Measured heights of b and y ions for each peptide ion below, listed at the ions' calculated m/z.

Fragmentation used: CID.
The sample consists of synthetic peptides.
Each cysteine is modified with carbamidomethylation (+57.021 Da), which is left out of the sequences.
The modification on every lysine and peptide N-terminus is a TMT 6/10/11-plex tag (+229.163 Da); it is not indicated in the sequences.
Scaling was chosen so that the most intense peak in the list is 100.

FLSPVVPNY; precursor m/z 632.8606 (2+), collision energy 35
296.124 2 y2
393.177 87 y3
492.245 4 y4
577.355 2 b3
688.366 1 y6
773.476 4 b5
872.544 100 b6

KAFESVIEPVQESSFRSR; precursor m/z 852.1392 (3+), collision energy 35
262.151 4 y2
294.218 2 b1(2+)
329.736 6 b2(2+)
370.196 12 y6(2+)
403.270 8 b3(2+)
418.252 2 y3
434.717 2 y7(2+)
467.792 31 b4(2+)
498.746 8 y8(2+)
511.308 43 b5(2+)
548.281 10 y9(2+)
560.842 61 b6(2+)
565.320 8 y4
587.428 33 b1
596.807 86 y10(2+)
617.384 61 b7(2+)
652.353 12 y5
658.465 14 b2
661.328 16 y11(2+)
681.905 100 b8(2+)
717.870 10 y12(2+)
730.432 24 b9(2+)
739.385 22 y6
767.405 18 y13(2+)
779.966 18 b10(2+)
805.534 14 b3
810.921 41 y14(2+)
843.995 18 b11(2+)
868.427 6 y7
875.442 6 y15(2+)
908.516 14 b12(2+)
934.576 31 b4
948.976 8 y16(2+)
984.495 31 y17(2+)
995.549 4 b14(2+)
996.486 10 y8
1021.608 16 b5
1069.083 4 b15(2+)
1095.554 4 y9
1120.677 27 b6
1147.133 24 b16(2+)
1190.649 55 b17(2+)
1192.607 35 y10
1233.761 22 b7
1321.650 6 y11
1362.803 59 b8
1434.734 4 y12
1558.925 2 b10
1620.834 2 y14
1816.026 4 b12

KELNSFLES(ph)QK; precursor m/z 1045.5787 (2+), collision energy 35
376.276 53 y1
457.233 2 y5(2+)
504.334 53 y2
515.818 9 b5(2+)
574.284 18 y7(2+)
587.428 51 b1
589.353 3 b6(2+)
631.305 2 y8(2+)
645.895 1 b7(2+)
671.333 27 y3
687.847 3 y9(2+)
710.416 10 b8(2+)
716.471 52 b2
752.368 28 y10(2+)
793.915 9 b9(2+)
800.375 43 y4
829.555 35 b3
913.459 18 y5
943.598 60 b4
1030.630 45 b5
1060.528 7 y6
1147.560 20 y7
1177.698 32 b6
1261.603 4 y8
1290.782 71 b7
1374.687 13 y9
1419.825 100 b8
1503.729 7 y10
1714.882 14 b10